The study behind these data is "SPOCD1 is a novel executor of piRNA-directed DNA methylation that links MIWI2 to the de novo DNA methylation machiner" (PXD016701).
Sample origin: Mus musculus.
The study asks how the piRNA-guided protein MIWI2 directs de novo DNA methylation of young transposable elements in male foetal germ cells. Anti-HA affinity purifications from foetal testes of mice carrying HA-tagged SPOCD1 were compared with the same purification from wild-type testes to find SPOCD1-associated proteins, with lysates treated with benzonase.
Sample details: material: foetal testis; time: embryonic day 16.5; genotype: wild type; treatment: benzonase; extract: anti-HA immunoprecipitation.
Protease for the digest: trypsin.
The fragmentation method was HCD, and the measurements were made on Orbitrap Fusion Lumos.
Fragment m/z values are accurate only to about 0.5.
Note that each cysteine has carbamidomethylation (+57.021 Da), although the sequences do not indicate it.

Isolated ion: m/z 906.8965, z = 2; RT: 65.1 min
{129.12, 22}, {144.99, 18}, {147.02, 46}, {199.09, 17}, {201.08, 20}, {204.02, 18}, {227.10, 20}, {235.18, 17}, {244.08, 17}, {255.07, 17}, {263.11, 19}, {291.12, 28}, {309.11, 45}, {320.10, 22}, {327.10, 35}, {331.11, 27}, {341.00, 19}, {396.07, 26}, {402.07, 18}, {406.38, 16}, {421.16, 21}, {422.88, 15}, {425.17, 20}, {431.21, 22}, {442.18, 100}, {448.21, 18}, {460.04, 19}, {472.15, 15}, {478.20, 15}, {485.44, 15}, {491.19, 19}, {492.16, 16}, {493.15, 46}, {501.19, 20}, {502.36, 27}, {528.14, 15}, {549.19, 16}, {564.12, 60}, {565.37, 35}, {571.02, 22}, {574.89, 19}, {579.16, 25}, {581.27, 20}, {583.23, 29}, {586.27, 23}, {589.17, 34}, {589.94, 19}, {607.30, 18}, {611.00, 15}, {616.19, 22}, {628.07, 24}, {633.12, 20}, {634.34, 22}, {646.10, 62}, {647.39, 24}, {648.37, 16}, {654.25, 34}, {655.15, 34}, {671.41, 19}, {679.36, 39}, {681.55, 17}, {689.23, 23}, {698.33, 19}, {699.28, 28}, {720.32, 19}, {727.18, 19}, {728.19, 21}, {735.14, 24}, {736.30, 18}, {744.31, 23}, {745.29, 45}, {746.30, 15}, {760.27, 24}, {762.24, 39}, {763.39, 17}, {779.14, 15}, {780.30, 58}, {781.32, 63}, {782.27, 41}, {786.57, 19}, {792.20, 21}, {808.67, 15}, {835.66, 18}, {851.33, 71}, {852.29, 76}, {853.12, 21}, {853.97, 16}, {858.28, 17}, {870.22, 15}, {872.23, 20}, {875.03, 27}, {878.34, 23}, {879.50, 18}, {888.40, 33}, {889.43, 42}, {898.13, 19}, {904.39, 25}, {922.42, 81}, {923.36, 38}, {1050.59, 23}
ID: ESQDFGVQAATDASDGSK (prob. 0.99)
Modifications: none; Elemental formula: C73H113N21O33; Theoretical neutral mass: 1811.7810 Da; Matched intensity: 30%; Cleavages seen: 10 of 17; Taxon: Mus musculus; Neutral mass: 1811.778 Da; Residues the ladder does not order: E1-D4, G6-Q8, S14-D15, G16-S17
Ions assigned: 147.02 -> y(1), 199.09 -> b(2)-H2O, 291.12 -> y(3), 327.10 -> b(3)-H2O, 442.18 -> b(4)-H2O, 460.04 -> b(4), 493.15 -> y(5), 564.12 -> y(6), 579.16 -> a(5), 589.17 -> b(5)-H2O, 607.30 -> b(5), 679.36 -> y(7), 745.29 -> b(7)-H2O, 780.30 -> y(8), 851.33 -> y(9), 898.13 -> parent-H2O^2, 904.39 -> y(10)-H2O, 922.42 -> y(10), 923.36 -> y(10) 13C